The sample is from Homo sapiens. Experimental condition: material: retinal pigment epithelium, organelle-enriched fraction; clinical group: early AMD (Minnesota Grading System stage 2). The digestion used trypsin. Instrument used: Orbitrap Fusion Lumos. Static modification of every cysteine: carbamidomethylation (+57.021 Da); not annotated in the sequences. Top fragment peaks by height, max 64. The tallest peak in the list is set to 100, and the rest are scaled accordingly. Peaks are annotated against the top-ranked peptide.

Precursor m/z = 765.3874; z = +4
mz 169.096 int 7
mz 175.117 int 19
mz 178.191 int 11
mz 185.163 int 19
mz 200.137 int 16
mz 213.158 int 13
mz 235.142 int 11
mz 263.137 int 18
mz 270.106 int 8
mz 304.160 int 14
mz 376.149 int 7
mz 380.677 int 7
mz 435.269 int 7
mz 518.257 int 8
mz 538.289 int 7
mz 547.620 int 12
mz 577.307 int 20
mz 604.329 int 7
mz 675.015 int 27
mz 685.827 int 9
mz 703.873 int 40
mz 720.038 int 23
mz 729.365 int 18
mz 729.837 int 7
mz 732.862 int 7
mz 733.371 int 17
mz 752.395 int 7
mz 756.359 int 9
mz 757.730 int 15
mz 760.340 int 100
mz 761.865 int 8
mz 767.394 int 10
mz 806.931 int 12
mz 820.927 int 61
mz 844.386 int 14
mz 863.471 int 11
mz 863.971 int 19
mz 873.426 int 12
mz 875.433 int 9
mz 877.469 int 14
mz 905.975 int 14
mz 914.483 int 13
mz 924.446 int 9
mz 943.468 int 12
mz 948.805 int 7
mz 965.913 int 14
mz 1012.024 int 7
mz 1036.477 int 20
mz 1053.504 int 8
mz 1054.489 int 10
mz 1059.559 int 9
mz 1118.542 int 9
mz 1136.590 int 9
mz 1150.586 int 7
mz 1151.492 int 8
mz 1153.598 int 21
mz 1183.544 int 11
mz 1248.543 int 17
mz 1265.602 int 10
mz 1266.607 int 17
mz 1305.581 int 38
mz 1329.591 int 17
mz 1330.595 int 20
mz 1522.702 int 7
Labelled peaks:
- 175.117: y1 +R
- 304.160: y2 +E
- 760.340: y6
- 380.677: y6++
- 873.426: y7 +I
- 1036.477: y8 +Y
- 1151.492: y9 +D
- 1248.543: y10 +P
- 1305.581: y11 +G
- 844.386: b7
- 943.468: b8 +V
- 703.873: b12++
- 752.395: b13++ +P
- 820.927: b14++ +H
- 547.620: b14+++
- 877.469: b15++ +I
- 905.975: b16++ +G
- 604.329: b16+++
- 1012.024: b18++ +PD
- 675.015: b18+++
- 729.365: b19+++ +Y
- 270.106: internal GPD
- 376.149: internal PDY
Best match: FREPNAEVPRPIPHIGPDYIPTEEER, fairly confident, 90%
Mods: none; Elemental formula: C137H208N38O42; Intensity explained: 50%; Backbone bonds with an ion: 13 of 25; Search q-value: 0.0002; Organism: Homo sapiens; Peptide ends: one end was not made by the enzyme